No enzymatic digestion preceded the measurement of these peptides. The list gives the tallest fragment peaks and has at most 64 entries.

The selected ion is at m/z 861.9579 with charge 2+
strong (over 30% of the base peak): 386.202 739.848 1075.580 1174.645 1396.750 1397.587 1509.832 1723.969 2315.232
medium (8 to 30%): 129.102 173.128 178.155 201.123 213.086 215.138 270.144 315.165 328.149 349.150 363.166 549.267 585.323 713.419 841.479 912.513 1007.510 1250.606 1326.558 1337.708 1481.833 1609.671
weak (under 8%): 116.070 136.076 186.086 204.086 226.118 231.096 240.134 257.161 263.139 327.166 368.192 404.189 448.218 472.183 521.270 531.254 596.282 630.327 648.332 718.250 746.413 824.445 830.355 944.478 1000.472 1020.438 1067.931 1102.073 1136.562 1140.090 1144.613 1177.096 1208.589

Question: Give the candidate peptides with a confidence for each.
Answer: SINAYVYAQKPQLDI (0.99)

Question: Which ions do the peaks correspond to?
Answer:
136.076: Y immonium
173.128: a2
201.123: b2
315.165: b3
349.150: int. NAY
363.166: int. YAQ
368.192: b4-H2O
386.202: b4
448.218: int. NAYV
521.270: a5
531.254: b5-H2O
549.267: b5
585.323: y5
630.327: b6-H2O
648.332: b6
713.419: y6
824.445: y7-NH3
841.479: y7
912.513: y8
1075.580: y9
1174.645: y10
1337.708: y11

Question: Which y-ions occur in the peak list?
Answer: y5, y6, y7, y8, y9, y10 and y11.

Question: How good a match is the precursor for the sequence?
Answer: We calculate m/z 861.9567, so the error is +1.4 ppm.

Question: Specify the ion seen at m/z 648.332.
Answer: The signal at m/z 648.332 corresponds to b6, namely the first 6 residues (SINAYV), charge 1+.

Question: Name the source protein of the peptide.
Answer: Probable phospholipid-transporting ATPase IIB (ATP9B, A1A4J6), residues 296 to 310.